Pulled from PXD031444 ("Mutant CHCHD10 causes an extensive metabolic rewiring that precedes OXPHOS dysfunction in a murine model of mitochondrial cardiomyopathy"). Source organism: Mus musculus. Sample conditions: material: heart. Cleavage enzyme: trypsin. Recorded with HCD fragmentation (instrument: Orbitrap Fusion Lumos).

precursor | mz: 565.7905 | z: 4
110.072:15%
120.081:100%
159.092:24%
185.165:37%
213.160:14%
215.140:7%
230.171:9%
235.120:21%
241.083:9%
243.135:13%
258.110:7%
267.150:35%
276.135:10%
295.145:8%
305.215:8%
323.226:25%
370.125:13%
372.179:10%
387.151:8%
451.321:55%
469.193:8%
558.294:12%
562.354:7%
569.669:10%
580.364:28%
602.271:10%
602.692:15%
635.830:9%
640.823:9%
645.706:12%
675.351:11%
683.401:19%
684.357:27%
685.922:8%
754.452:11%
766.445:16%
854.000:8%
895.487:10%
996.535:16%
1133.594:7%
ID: FFQEEVIPHHTEWEK(tmtpro), 99%
Modifications: a TMTpro tag on K15
Chemical formula: C100[13C]7H151N23[15N]2O29
Calculated monoisotopic mass: 2259.1285 Da
Mass error: +1.9 ppm
Intensity explained: 74%
Bonds covered: 9 of 14
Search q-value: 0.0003
Protein's organism: Mus musculus
Observed mass: 2259.133 Da
Order taken from the database: Q3-I7
Labelled peaks: immonium H at 110.072, immonium F at 120.081, immonium W at 159.092, int(VI-CO) at 185.165, int(VI) at 213.160, int(PH) at 235.120, int(QE) at 258.110, a2 at 267.150, int(FQ) at 276.135, b2 at 295.145, tag ion at 305.215, int(PHH) at 372.179, int(QEE) at 387.151, y1 at 451.321, y6-H2O(2+) at 558.294, y2-H2O at 562.354, y2 at 580.364, int(PHHTE) at 602.271, y7(2+) at 635.830, y8-H2O(2+) at 675.351, y8(2+) at 684.357, y3 at 766.445, y4 at 895.487, y5 at 996.535, y6 at 1133.594